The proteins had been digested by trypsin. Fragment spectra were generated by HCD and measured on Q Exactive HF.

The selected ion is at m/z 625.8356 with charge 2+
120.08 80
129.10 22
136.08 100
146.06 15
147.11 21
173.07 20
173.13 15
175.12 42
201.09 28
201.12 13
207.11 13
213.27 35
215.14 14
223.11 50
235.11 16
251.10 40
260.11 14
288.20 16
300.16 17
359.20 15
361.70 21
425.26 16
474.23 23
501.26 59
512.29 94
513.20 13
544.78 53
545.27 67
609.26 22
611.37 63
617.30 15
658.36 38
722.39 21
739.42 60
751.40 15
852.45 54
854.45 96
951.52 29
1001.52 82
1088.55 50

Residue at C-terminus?
Lysine, symbol K.

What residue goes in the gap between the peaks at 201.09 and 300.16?
Delta = 99.07; match: valine (V) (residue mass 99.07).

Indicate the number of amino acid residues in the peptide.
11 residues long.

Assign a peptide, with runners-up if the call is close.
EAVVTAQEYLK (99%)

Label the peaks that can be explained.
129.10 y_1-H2O
136.08 imm. Y
147.11 y_1
201.09 b_2
300.16 b_3
751.40 y_6
852.45 y_7
951.52 y_8